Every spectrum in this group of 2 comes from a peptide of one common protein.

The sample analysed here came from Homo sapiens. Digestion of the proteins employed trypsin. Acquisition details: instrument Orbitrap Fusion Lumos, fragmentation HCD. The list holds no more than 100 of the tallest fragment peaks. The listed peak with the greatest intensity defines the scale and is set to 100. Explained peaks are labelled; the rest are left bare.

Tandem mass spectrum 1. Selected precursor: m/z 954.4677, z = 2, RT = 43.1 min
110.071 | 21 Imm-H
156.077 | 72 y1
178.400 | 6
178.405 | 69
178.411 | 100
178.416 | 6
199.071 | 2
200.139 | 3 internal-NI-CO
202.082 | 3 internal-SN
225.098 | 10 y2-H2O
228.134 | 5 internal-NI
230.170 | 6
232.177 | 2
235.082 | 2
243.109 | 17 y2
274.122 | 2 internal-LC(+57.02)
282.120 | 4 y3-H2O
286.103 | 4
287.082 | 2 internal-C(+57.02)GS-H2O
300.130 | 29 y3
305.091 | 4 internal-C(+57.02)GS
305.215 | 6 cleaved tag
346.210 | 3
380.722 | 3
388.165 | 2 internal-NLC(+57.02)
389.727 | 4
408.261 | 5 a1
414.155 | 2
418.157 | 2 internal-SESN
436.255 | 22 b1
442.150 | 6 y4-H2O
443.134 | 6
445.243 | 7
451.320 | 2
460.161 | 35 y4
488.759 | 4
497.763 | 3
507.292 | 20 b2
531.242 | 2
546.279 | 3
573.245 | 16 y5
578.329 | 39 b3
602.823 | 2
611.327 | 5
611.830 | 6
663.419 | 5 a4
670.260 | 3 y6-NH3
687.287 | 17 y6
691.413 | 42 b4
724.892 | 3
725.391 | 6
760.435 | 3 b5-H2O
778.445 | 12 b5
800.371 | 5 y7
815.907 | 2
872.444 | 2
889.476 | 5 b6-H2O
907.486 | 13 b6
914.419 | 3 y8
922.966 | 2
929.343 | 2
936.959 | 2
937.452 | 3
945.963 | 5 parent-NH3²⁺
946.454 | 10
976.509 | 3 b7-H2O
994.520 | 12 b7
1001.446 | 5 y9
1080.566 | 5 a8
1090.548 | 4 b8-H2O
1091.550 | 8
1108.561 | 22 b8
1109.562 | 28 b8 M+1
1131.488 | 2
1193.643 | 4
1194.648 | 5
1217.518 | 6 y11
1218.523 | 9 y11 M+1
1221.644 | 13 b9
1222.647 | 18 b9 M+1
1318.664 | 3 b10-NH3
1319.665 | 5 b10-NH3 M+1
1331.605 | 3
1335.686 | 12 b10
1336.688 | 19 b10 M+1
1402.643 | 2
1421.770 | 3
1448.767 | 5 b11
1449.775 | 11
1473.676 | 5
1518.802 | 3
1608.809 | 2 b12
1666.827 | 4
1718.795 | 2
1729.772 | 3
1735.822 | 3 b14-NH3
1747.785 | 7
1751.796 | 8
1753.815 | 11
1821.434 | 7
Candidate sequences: {"(+304.21)-MAAISESNINLC(+57.02)GSH": "very high"}

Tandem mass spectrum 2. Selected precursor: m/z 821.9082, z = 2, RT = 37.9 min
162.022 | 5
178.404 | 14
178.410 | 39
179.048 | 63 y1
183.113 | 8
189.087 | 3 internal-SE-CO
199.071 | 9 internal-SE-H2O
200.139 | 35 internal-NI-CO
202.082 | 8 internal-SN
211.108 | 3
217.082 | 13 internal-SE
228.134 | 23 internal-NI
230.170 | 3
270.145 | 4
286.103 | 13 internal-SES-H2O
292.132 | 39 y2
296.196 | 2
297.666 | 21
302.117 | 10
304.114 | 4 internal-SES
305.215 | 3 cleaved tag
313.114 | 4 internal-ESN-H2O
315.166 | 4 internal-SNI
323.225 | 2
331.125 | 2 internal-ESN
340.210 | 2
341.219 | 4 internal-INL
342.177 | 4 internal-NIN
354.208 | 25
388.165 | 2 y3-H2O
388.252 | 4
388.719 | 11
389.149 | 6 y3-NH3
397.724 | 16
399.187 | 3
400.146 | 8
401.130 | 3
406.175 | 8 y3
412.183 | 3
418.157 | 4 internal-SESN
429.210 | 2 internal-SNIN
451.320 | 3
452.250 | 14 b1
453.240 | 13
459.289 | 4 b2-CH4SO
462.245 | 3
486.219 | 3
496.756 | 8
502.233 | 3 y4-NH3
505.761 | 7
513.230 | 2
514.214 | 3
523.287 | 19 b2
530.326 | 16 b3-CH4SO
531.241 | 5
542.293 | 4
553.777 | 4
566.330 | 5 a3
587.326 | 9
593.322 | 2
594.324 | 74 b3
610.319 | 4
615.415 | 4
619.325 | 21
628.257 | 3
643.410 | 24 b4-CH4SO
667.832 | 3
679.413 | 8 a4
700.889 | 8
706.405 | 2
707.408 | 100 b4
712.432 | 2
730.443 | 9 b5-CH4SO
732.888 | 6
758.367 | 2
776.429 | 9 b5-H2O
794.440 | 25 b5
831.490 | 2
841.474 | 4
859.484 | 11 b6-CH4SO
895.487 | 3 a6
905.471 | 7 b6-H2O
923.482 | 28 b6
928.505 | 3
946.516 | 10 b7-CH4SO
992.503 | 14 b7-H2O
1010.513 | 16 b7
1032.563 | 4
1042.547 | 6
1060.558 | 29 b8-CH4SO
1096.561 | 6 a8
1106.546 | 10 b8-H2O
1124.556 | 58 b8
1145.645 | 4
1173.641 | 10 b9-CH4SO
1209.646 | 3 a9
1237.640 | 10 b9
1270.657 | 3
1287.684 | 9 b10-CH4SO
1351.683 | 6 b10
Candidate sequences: {"(+304.21)-M(+15.99)AAISESNINLC(+57.02)": "very high"}

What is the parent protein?
Transketolase (TKT, P29401).

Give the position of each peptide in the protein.
MAAISESNINLC (402-413), MAAISESNINLCGSH (402-416).

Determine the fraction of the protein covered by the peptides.
The protein has 623 residues and they cover 15 of them (2%).